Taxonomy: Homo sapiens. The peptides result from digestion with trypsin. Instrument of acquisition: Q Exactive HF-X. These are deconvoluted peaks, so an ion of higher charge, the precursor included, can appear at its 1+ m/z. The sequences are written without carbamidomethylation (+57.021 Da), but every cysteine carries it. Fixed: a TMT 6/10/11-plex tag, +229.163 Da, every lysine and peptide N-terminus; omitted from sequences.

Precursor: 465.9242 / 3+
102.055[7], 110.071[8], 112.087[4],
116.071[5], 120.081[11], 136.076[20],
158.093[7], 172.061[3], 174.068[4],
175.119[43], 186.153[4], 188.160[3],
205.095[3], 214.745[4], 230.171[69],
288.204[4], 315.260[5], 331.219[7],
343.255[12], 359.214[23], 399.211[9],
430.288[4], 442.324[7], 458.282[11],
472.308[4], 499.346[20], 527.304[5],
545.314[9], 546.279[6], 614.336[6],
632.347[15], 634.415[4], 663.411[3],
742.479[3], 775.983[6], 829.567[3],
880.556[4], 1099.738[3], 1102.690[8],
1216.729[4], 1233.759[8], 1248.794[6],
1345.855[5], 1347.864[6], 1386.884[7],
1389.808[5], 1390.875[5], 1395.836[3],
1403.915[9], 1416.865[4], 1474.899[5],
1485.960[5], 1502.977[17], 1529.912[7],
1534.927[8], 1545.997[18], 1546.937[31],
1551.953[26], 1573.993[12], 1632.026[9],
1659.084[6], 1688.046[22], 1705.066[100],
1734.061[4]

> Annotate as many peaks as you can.
y1 +R: 175.119
y3 +SH: 399.211
y4 +F: 546.279
b1 +L: 343.255
b2 +V: 442.324
b3 +G: 499.346
y1-17: 158.093
a1: 315.260
imm. H: 110.071
imm. R-17: 112.087
imm. F: 120.081
imm. Y: 136.076
tag ion: 230.171

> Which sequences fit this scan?
LVGYSTFSHR (confidence 0.99)

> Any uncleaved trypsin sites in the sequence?
No.